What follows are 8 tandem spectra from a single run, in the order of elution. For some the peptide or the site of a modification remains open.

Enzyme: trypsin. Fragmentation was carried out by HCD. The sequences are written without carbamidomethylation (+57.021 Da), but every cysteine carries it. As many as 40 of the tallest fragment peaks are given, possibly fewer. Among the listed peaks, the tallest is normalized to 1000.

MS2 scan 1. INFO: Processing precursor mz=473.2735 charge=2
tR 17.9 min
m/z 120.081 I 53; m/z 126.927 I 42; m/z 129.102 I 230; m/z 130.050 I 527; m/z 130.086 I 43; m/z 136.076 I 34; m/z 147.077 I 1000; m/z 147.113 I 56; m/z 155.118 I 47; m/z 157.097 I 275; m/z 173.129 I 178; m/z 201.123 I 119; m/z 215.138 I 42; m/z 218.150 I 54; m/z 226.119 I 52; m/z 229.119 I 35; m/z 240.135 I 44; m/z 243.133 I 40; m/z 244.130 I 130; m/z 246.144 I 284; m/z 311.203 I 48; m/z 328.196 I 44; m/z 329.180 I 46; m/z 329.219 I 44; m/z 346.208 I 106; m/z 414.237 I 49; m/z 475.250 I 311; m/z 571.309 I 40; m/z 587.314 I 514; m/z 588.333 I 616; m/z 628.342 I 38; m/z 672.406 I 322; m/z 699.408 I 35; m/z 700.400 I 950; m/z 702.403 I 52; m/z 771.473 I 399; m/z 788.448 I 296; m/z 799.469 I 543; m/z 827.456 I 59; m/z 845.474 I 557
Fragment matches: 129.102 [a2+], 130.086 [y1-NH3+], 147.113 [y1+], 157.097 [b2+], 201.123 [y2-NH3+], 218.150 [y2+], 226.119 [b3-H2O+], 244.130 [b3+], 328.196 [y3-H2O+], 329.180 [y3-NH3+], 346.208 [y3+], 414.237 [y8-H2O++], 475.250 [y4+], 571.309 [y5-NH3+], 588.333 [y5+], 788.448 [y7+], 827.456 [y8-H2O+], 845.474 [y8+]
Best match: VGSLIEQAK picked at isotope +1, probability 99%
Share of listed intensity explained: 37%

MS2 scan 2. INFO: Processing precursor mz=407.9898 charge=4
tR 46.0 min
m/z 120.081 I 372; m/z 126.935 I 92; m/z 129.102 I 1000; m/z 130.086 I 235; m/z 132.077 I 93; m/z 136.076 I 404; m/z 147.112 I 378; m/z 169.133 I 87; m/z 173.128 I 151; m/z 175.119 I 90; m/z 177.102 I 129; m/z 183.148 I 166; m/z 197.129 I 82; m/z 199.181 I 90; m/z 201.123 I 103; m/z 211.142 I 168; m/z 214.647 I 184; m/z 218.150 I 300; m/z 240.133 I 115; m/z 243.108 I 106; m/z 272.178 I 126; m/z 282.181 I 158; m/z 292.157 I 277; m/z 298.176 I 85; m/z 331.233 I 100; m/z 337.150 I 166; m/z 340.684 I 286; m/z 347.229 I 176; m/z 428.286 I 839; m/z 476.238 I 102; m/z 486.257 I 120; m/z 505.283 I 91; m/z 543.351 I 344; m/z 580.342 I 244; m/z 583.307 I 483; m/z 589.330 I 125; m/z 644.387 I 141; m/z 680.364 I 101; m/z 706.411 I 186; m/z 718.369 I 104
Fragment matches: 129.102 [y1-H2O+], 130.086 [y1-NH3+], 136.076 [imm(Y)], 147.112 [y1+], 214.647 [y4-H2O++], 272.178 [y5++], 298.176 [internal PVT], 347.229 [y3+], 428.286 [y4-H2O+], 543.351 [y5+], 580.342 [y10++], 644.387 [y11++], 706.411 [y6+]
Best match: VNQKPEVKYPVTVK, probability 90%
Precursor mass error: +0.2 ppm
Share of listed intensity explained: 51%
Termini: one end was not made by the enzyme

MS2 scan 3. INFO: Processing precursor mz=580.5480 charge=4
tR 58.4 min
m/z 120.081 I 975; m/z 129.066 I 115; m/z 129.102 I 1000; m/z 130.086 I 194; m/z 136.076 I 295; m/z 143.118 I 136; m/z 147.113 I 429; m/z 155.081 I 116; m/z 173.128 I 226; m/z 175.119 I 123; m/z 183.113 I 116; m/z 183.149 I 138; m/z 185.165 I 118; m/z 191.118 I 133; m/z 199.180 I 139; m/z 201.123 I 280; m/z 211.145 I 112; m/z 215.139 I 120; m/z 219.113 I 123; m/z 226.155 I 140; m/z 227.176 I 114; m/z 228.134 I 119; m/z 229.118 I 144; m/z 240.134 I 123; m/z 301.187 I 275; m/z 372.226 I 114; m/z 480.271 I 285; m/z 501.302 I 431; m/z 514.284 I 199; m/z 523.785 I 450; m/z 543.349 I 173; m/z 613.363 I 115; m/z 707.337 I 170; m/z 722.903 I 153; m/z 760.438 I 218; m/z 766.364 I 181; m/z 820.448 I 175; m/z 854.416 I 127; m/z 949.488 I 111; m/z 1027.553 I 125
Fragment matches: 129.102 [y1-H2O+], 130.086 [y1-NH3+], 147.113 [y1+], 501.302 [y4+], 514.284 [y8++], 766.364 [y14++], 1027.553 [y8+]
Best match: SSGLLSQLGSTSGDPKWDPKEK picked at isotope +2, probability 60%

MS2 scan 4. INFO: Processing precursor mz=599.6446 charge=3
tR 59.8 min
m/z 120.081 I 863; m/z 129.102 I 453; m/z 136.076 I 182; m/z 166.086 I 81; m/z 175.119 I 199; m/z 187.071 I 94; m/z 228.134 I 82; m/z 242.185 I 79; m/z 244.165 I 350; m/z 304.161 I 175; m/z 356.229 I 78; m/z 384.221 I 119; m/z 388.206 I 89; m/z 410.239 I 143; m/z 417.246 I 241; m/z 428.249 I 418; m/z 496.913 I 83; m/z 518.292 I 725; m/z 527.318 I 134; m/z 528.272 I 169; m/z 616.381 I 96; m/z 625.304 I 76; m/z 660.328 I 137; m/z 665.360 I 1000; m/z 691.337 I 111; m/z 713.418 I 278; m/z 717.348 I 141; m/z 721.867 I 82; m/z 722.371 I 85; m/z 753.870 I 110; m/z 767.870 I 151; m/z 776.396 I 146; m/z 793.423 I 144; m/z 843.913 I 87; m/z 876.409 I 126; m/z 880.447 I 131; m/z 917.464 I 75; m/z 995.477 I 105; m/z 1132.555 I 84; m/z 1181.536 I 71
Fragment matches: 120.081 [imm(F)], 175.119 [y1+], 187.071 [internal GE], 228.134 [internal NI], 242.185 [b2+], 304.161 [y2+], 356.229 [b3+], 388.206 [y6-H2O++], 417.246 [y3+], 518.292 [y4+], 616.381 [b5+], 665.360 [y5+], 776.396 [y6-NH3+], 793.423 [y6+], 880.447 [y7+], 917.464 [b8+], 995.477 [y8+], 1132.555 [b10+], 1181.536 [y10+]
Best match: LKNIFGEDSQFTIER, probability 75%

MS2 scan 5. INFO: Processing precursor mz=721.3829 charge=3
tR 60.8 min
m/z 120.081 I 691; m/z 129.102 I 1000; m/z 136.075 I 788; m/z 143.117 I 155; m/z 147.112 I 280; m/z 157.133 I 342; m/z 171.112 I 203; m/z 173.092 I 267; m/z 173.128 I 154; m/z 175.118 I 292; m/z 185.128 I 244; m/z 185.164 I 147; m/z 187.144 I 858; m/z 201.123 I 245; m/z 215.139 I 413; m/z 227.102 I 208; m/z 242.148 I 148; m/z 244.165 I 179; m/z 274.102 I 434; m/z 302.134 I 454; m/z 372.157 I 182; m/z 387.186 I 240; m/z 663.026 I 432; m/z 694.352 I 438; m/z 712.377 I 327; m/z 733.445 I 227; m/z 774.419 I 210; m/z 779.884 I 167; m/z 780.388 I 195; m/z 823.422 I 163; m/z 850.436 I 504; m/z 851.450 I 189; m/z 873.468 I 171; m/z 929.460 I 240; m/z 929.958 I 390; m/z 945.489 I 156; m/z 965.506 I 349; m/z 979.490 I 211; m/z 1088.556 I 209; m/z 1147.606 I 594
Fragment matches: 136.075 [imm(Y)], 175.118 [y1+], 274.102 [b3+], 387.186 [b4+], 694.352 [y6+], 850.436 [y8+], 1147.606 [y11+]
Best match: SDALVAEVTQPSLGVGYEIGR picked at isotope +1, probability 45% or SDAIVAEVTQPSLGVGYEIGR picked at isotope +1, probability 45%
The I/L forms fit the peaks equally well.

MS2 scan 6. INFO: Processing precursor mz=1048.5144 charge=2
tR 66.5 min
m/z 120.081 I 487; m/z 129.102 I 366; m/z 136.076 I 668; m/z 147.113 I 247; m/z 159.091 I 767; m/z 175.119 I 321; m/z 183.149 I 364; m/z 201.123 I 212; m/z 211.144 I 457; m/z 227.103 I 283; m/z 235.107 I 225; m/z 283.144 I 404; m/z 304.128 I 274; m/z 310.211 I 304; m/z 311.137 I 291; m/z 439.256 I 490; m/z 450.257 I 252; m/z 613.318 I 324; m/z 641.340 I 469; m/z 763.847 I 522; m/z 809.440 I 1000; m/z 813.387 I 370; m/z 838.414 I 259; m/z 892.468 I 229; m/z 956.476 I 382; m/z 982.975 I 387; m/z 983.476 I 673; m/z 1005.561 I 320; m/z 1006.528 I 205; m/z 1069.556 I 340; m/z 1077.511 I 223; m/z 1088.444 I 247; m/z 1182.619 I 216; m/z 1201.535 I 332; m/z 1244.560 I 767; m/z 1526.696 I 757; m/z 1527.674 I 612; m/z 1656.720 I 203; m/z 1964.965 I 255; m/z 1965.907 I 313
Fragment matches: 120.081 [imm(F)], 129.102 [y1-H2O+], 136.076 [imm(Y)], 147.113 [y1+], 159.091 [imm(W)], 283.144 [a2+], 311.137 [b2+], 450.257 [y4+], 613.318 [y5+], 809.440 [y7+], 956.476 [y8+], 1005.561 [y9-CH4SO+], 1069.556 [y9+]
Best match: FYWGTEEILM(+15.99)PVYTTTK picked at isotope +1, probability 90%
Share of listed intensity explained: 37%

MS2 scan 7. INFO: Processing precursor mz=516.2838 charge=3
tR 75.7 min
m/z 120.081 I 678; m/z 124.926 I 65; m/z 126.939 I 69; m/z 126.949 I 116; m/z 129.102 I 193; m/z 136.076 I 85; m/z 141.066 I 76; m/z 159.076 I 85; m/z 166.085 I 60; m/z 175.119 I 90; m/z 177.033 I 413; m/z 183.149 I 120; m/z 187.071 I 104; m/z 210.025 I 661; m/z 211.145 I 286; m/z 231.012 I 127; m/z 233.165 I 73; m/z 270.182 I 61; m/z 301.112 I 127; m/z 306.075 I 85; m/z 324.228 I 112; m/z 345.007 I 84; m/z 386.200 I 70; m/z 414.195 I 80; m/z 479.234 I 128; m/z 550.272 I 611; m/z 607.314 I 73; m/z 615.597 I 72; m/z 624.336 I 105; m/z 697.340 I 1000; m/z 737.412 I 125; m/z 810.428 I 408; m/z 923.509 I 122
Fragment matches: 120.081 [imm(F)], 159.076 [a2+], 175.119 [y1+], 183.149 [internal LP-CO], 187.071 [b2+], 211.145 [internal LP], 301.112 [b3+], 324.228 [internal LPL], 386.200 [a4+], 414.195 [b4+], 479.234 [y3+], 550.272 [y4+], 607.314 [b6-NH3+], 624.336 [b6+], 697.340 [y5+], 737.412 [b7+], 810.428 [y6+], 923.509 [y7+]
Best match: GENLPLIIFANW(+3.99)R, probability 90%
Precursor mass error: -0.5 ppm
Share of listed intensity explained: 66%

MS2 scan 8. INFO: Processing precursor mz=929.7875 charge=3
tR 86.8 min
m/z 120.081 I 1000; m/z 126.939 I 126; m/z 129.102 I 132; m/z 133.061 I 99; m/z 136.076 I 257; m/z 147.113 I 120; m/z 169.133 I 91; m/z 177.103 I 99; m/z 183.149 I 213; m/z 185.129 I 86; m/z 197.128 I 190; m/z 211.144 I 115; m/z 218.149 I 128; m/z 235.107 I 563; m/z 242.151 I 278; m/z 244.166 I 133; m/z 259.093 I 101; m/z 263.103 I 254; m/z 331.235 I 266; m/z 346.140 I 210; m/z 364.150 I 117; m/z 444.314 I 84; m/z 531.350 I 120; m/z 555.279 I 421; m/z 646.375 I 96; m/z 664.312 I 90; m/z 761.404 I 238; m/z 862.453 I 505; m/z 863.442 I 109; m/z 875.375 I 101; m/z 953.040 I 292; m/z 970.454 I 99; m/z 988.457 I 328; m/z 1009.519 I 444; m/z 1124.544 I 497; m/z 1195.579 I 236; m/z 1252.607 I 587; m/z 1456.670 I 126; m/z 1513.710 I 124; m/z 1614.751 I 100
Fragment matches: 120.081 [imm(F)], 129.102 [y1-H2O+], 147.113 [y1+], 169.133 [internal PV-CO], 185.129 [internal LA], 197.128 [internal PV], 218.149 [y2+], 235.107 [a2+], 259.093 [internal EE], 263.103 [b2+], 331.235 [y3+], 346.140 [b3-H2O+], 364.150 [b3+], 444.314 [y4+], 531.350 [y5+], 646.375 [y6+], 761.404 [y7+], 862.453 [y8+], 875.375 [b8+], 970.454 [b9-H2O+], 988.457 [b9+], 1009.519 [y9+], 1124.544 [y10+], 1195.579 [y11+], 1252.607 [y12+], 1456.670 [y14+], 1513.710 [y15+], 1614.751 [y16+]
Best match: DFTEEGPVILATGGFGADFTDDSLLAK picked at isotope +1, probability 99%
Share of listed intensity explained: 76%